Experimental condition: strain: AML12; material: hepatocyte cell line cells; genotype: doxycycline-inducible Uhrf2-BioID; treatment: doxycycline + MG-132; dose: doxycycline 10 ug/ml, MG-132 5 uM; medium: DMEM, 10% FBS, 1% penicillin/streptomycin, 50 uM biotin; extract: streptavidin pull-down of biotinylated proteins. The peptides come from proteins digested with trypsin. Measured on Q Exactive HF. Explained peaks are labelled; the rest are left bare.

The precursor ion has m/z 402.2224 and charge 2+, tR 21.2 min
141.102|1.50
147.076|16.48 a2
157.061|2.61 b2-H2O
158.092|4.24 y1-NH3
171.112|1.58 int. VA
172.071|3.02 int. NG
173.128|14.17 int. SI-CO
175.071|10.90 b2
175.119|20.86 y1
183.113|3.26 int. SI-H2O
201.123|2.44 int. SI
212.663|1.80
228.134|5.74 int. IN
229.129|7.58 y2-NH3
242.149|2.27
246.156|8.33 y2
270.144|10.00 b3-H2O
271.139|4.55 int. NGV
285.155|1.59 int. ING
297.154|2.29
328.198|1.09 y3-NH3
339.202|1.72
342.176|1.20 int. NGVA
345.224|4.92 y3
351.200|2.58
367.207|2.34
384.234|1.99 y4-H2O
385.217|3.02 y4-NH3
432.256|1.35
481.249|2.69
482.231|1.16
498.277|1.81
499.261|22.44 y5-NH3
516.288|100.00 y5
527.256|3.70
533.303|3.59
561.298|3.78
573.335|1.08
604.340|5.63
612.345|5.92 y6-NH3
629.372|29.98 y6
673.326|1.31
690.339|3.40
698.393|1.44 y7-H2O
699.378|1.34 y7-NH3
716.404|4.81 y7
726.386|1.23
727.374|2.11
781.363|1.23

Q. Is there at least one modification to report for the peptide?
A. No modification to report.

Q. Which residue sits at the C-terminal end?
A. Arginine (R)

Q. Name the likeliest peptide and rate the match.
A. SSINGVAR
Conf.: 99%
Lower-ranked matches: nothing close

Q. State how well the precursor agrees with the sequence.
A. The calculated value is m/z 402.2221, and the resulting error is +0.7 ppm.

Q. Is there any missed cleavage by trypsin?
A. No.

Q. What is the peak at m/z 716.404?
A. mz=716.404; ion=y7; description=the last 7 residues (SINGVAR), charge 1+

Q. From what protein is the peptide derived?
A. Methylcrotonoyl-CoA carboxylase subunit alpha, mitochondrial (Mccc1, Q99MR8), residues 596 to 603.